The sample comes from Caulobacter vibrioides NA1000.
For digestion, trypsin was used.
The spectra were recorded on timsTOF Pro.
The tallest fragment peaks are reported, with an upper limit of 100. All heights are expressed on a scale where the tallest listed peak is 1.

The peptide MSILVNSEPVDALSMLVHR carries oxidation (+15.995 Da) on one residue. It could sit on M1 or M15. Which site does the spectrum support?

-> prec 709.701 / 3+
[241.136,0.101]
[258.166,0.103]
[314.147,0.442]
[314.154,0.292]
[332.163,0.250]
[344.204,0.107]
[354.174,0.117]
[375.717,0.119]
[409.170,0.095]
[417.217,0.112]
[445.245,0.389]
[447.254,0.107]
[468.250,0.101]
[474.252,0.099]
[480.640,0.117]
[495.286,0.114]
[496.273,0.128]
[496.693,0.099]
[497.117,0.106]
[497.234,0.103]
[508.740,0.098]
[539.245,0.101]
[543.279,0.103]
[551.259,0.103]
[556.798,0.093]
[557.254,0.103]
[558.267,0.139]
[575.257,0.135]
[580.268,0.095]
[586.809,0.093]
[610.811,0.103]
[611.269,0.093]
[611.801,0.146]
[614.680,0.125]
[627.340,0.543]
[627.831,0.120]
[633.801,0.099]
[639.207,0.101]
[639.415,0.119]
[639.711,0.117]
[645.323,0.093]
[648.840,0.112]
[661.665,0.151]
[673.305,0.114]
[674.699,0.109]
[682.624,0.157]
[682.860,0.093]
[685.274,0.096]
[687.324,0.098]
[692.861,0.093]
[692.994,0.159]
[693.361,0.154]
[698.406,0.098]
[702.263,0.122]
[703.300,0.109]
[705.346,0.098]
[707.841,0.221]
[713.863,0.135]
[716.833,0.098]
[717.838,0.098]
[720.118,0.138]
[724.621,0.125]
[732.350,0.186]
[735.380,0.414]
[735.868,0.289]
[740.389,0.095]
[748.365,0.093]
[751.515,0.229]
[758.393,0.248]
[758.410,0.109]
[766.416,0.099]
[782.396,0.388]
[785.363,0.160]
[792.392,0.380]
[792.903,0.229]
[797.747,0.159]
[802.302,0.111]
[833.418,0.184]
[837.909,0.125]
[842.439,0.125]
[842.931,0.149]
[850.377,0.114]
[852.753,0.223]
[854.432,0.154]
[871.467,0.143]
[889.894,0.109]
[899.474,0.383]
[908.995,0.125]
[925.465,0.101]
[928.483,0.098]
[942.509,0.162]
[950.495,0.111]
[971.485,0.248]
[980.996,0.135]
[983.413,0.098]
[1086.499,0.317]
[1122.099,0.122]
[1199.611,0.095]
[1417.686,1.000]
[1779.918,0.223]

Modification at M15 explains b4 at 445.245, y11++ at 627.340 and y13++ at 735.380; modification at M1 does not. The site is M15: MSILVNSEPVDALSM(ox)LVHR.

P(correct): 0.99
Marked peaks: {"y11++": 627.340, "y13++": 735.380, "b4": 445.245, "y14++": 792.392, "b3-H2O": 314.154, "b3": 332.163, "y6": 758.393, "b9": 971.485, "y15-NH3++": 833.418, "y8": 942.509, "y7": 871.467, "internal PVDAL": 496.273, "y6-H2O": 740.389, "y12-H2O++": 682.860}